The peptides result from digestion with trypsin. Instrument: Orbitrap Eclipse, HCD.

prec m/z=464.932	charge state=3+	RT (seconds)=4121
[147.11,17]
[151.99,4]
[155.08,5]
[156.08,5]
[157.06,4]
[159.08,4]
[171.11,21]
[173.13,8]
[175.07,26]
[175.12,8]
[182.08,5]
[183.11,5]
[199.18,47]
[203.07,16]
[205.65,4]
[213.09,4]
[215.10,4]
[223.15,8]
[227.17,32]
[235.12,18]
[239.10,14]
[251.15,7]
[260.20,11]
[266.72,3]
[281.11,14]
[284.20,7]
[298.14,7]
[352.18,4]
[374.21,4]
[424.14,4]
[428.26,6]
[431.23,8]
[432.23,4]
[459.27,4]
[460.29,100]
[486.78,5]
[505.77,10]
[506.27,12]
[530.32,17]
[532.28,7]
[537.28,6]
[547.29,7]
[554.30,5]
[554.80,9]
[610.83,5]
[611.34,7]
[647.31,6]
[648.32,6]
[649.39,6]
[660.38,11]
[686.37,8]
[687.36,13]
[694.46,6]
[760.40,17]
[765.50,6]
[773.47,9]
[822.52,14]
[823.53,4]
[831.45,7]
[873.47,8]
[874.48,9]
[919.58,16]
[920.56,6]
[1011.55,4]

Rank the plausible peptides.
DSLGTPGAAHLIIK, probability 99%

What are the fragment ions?
147.11	y1
175.07	a2
203.07	b2
260.20	y2
298.14	b3-H2O
460.29	y9 2+
530.32	y11-H2O 2+
694.46	y6
765.50	y7
822.52	y8
919.58	y9

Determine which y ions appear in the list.
y1, y2, y6, y7, y8 and y9.

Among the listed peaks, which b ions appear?
b2.

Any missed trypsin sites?
No site was missed.